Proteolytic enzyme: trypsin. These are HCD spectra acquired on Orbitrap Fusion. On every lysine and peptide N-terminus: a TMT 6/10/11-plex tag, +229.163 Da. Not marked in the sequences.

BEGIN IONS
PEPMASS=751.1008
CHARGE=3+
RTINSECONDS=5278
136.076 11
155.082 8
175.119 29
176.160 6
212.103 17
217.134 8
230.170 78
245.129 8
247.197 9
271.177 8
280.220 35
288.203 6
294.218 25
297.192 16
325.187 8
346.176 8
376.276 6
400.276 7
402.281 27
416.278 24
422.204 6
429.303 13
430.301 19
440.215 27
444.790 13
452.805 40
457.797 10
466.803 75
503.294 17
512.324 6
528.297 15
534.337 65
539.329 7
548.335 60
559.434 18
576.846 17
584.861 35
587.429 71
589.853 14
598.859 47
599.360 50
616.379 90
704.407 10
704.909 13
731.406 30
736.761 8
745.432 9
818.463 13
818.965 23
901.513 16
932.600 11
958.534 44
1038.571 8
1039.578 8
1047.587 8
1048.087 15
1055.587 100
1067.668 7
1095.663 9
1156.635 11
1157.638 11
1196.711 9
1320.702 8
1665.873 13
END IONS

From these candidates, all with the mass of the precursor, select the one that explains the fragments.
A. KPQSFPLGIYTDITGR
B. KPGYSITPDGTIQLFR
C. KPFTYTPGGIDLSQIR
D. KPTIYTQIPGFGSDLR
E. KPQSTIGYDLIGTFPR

C, i.e. KPFTYTPGGIDLSQIR. The number of matched b and y ions is 3 for A, 3 for B, 21 for C, 4 for D and 3 for E.

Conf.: confident
Peak identities: Imm-Y = 136.076, int PG = 155.082, y(1) = 175.119, int PGG = 212.103, int PF-CO = 217.134, whole tag = 230.170, int PF = 245.129, y(2)-NH3 = 271.177, y(2) = 288.203, b(1)²⁺ = 294.218, int PGGI = 325.187, int PFT = 346.176, b(3)²⁺ = 416.278, int PGGID = 440.215, b(4)-H2O²⁺ = 457.797, b(4)²⁺ = 466.803, y(4) = 503.294, y(10)²⁺ = 528.297, b(5)-H2O²⁺ = 539.329, b(5)²⁺ = 548.335, a(1) = 559.434, b(1) = 587.429, b(6)-H2O²⁺ = 589.853, b(6)²⁺ = 598.859, b(6)²⁺ M+1 = 599.360, y(5) = 616.379, b(9)²⁺ = 704.407, b(9)²⁺ M+1 = 704.909, y(6) = 731.406, precursor-NH3³⁺ = 745.432, b(11)²⁺ = 818.463, b(11)²⁺ M+1 = 818.965, y(8) = 901.513, b(4) = 932.600, y(9) = 958.534, y(10) = 1055.587, a(5) = 1067.668, b(5) = 1095.663, y(11) = 1156.635, y(11) M+1 = 1157.638, b(6) = 1196.711